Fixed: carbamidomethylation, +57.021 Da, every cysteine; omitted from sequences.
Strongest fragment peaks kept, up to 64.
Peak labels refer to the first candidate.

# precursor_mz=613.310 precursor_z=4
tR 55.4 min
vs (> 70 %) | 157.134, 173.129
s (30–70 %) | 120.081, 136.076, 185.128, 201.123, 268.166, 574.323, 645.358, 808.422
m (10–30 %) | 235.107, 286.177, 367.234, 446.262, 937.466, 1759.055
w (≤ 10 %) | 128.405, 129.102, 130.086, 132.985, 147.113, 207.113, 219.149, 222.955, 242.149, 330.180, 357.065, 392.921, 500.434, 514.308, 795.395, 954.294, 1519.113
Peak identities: 147.113 y1+, 446.262 y4+, 574.323 y5+, 645.358 y6+, 808.422 y7+, 937.466 y8+, 185.128 b2+, 286.177 b3+, 129.102 y1-H2O+, 130.086 y1-NH3+, 268.166 b3-H2O+, 367.234 b4-H2O+, 514.308 b5-H2O+, 157.134 a2+, 173.129 int(TV-CO), 201.123 int(TV), 207.113 int(FS-CO), 235.107 int(FS), 120.081 immonium F, 136.076 immonium Y
Best candidate: AITVFSPDGHLFQ[+0.9840]VEYAQEAVK
Reliability: high, 85%
Next best: none
Modifications: deamidation on Q13
Intensity explained: 87%
Bond coverage: 8 of 21
Observed mass: 2449.211 Da
Order taken from the database: A1-I2, V4-V14, E19-V21

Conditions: Origin (species): Homo sapiens. The peptides come from proteins digested with trypsin. Spectra were acquired by HCD fragmentation.